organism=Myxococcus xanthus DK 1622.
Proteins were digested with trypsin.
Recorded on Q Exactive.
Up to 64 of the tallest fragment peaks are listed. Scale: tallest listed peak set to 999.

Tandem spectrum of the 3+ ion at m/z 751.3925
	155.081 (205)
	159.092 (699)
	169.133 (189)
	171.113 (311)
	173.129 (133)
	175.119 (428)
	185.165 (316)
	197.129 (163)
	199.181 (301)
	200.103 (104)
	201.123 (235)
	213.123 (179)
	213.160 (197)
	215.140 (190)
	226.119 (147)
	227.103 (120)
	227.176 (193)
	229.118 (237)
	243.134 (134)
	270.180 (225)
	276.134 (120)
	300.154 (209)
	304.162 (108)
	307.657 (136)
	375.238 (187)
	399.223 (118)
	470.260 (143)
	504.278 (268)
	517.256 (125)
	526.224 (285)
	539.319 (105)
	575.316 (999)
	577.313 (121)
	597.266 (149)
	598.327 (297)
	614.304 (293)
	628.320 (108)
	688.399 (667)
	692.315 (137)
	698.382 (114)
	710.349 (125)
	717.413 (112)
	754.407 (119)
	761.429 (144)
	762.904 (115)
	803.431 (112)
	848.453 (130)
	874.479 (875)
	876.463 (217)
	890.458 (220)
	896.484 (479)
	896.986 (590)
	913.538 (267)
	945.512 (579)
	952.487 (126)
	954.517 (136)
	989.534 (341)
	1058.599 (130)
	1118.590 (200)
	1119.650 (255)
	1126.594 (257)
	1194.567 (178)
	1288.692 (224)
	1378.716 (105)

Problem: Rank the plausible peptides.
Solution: GLVEAQPQNADALAWLAETVR, confident

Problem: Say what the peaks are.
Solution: [(175.119, "y1"), (375.238, "y3"), (504.278, "y4"), (575.316, "y5"), (688.399, "y6"), (874.479, "y7"), (945.512, "y8"), (1058.599, "y9"), (171.113, "b2"), (270.180, "b3"), (399.223, "b4"), (470.260, "b5"), (598.327, "b6"), (1194.567, "b12"), (1378.716, "b14"), (1126.594, "precursor^2"), (173.129, "int(TV-28)"), (185.165, "int(LV-28)"), (200.103, "int(AQ)"), (201.123, "int(TV)"), (213.160, "int(LV)"), (226.119, "int(QP)"), (229.118, "int(VE)"), (300.154, "int(VEA)"), (526.224, "int(PQNAD)"), (597.266, "int(PQNADA)"), (159.092, "imm(W)")]